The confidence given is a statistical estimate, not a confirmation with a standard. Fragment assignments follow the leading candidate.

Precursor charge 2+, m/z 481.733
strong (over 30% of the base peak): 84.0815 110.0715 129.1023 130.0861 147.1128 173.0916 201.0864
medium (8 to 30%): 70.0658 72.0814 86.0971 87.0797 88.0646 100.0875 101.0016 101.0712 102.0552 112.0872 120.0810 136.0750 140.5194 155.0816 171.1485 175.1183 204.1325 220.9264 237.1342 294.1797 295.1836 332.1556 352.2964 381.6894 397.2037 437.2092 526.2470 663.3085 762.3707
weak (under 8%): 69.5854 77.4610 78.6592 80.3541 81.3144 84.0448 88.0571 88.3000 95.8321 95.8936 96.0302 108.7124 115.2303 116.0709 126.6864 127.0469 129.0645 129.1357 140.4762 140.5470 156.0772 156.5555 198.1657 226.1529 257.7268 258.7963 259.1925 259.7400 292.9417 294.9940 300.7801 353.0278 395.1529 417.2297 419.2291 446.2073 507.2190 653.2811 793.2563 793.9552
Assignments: [(72.0814, "imm V"), (84.0448, "imm E-H2O"), (84.0815, "imm K-NH3"), (102.0552, "imm E"), (110.0715, "imm H"), (129.1023, "y1-H2O+"), (130.0861, "y1-NH3+"), (136.0750, "imm Y"), (147.1128, "y1+"), (173.0916, "a2+"), (201.0864, "b2+"), (332.1556, "y5++"), (381.6894, "y6++"), (397.2037, "y3+"), (437.2092, "b4+"), (446.2073, "y7++"), (526.2470, "y4+"), (653.2811, "b6+"), (663.3085, "y5+"), (762.3707, "y6+")]
First choice: AEVHESYK - 99%
Mods: none
Elemental formula: C42H63N11O15
Theoretical neutral mass: 961.4505 Da
Bond coverage: 7 of 7
From protein: Peroxisomal acyl-coenzyme A oxidase 1 (ACOX1, Q15067)
Position in protein: 644-651
Species: Homo sapiens
Neutral mass: 961.451 Da

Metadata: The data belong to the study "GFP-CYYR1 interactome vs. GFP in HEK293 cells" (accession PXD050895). Sampled organism(s): Homo sapiens. Experimental condition: strain: HEK293; material: cell lysate; extract: GFP-Trap affinity pull-down. Protein cleavage by trypsin. The fragmentation method was HCD, and the measurements were made on Q Exactive HF-X.